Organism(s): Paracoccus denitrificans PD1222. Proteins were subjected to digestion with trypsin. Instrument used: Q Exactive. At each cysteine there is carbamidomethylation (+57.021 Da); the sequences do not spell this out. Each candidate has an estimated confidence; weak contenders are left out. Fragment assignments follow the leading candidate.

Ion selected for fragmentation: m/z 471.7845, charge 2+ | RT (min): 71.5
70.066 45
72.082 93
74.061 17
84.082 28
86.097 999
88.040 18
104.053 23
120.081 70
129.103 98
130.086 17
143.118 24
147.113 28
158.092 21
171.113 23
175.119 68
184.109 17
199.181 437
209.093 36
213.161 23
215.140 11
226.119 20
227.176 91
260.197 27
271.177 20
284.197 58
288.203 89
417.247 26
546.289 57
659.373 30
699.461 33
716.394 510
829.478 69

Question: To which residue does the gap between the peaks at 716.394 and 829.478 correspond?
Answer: A residue mass of 113.084, that of leucine or isoleucine (L/I), matches the observed gap of 113.084.

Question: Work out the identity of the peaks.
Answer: 86.097 [imm. L/I], 716.394 [y6], 199.181 [a2], 227.176 [b2], 288.203 [y2], 829.478 [y7], 175.119 [y1], 284.197 [b3], 546.289 [y4], 659.373 [y5], 417.247 [y3], 143.118 [LG-CO internal], 171.113 [LG internal], 158.092 [y1-NH3], 271.177 [y2-NH3]

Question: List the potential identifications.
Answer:
#1 LLGLEEIR (confidence 99%)

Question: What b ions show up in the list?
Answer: b2 and b3.

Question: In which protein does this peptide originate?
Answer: Glyoxalase/bleomycin resistance protein/dioxygenase (Pden_0935, A1B0K2), residues 24 to 31.

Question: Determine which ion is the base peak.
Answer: Identity of m/z 86.097: imm. L/I - the immonium ion of leucine or isoleucine.